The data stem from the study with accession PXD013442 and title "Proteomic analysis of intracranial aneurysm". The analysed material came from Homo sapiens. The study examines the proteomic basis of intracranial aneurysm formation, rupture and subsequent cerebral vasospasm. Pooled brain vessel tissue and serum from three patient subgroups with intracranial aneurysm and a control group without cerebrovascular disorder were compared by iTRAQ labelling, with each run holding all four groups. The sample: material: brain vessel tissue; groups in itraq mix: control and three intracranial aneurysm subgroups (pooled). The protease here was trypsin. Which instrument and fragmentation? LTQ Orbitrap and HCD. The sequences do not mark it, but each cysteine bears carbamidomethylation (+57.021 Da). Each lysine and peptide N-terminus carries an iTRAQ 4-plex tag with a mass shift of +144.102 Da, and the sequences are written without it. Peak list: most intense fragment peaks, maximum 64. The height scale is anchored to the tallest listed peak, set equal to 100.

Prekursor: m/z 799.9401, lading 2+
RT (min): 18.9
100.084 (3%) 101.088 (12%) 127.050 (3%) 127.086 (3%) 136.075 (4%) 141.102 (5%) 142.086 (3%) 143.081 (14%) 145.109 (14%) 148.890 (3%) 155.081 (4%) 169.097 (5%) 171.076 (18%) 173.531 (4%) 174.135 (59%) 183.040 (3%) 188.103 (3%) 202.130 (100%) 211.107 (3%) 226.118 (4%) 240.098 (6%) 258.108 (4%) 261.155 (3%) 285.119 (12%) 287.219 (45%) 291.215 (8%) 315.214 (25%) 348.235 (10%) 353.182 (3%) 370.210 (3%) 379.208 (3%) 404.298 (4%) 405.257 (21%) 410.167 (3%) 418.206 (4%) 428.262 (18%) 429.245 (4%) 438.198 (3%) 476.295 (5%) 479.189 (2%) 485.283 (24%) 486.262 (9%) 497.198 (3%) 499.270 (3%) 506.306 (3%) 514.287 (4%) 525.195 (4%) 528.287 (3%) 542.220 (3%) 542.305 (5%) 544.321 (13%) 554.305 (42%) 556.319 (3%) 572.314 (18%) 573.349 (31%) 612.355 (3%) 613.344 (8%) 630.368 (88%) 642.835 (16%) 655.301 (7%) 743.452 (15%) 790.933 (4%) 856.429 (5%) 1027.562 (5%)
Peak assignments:
127.086: internal PG-28
145.109: intact tag
155.081: internal PG
174.135: a1
202.130: b1
226.118: internal PQ
287.219: a2
291.215: y1
315.214: b2
348.235: y2
428.262: internal LTGR
476.295: y3
556.319: y4-17
573.349: y4
612.355: b5-17
613.344: y5-17
630.368: y5
642.835: y12(2+)
790.933: precursor-18(2+)
856.429: y8-17
Leading candidate: GLTGRPGDAGPQGK (prob. 95%)
Chemical formula: C62[13C]6H115N21[15N]2O21
Theoretical neutral mass: 1597.8780 Da
Matched intensity: 59%
Backbone bonds with an ion: 7 of 13
Protein match: Collagen alpha-1(II) chain (COL2A1, P02458)
Location: 561-574
Taxon: Homo sapiens
Observed mass: 1597.866 Da
Order not shown by the fragments: T3-A9